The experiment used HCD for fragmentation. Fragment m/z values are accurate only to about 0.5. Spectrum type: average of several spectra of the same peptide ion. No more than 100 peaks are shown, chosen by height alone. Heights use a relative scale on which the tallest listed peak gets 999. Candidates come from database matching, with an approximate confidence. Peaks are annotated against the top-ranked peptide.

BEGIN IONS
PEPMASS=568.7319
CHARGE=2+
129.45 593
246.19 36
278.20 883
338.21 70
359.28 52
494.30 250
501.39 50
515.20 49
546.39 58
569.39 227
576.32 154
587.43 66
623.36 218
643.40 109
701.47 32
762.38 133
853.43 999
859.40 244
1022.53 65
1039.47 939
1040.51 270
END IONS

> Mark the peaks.
y2 (278.20) | y4 (494.30) | y5 (623.36) | y7 (853.43) | y8 (1039.47) | b5 (643.40) | b7 (859.40) | y8-NH3 (1022.53) | y8 13C (1040.51)

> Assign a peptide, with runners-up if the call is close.
  PWDDETDMK [99%]

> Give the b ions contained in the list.
b5 and b7.